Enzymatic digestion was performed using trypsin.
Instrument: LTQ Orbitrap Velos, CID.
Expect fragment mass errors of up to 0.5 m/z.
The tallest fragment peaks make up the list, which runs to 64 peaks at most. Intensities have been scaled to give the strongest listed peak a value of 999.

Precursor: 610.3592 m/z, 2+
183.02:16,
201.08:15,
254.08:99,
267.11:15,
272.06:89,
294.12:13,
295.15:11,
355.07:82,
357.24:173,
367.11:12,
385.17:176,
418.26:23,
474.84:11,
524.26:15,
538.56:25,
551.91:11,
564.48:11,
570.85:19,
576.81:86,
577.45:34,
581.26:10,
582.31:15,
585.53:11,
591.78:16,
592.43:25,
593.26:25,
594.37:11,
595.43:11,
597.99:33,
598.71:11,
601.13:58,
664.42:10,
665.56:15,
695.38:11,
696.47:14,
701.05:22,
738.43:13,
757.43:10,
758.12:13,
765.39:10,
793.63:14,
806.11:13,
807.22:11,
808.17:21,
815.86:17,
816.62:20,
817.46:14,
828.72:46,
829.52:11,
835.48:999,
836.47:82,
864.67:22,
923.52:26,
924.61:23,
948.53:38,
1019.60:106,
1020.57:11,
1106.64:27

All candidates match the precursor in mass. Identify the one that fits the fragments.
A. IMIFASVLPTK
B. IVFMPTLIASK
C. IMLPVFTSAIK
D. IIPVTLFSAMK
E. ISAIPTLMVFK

Candidate E: ISAIPTLMVFK. Matched ions (b and y): 2 for A, 2 for B, 4 for C, 3 for D and 13 for E.

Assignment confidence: 99%
Annotated peaks: 835.48 (y7+) | 418.26 (y7++) | 948.53 (y8+) | 1019.60 (y9+) | 1106.64 (y10+) | 272.06 (b3+) | 385.17 (b4+) | 254.08 (b3-H2O+) | 357.24 (a4+) | 836.47 (y7+ M+1) | 1020.57 (y9+ M+1)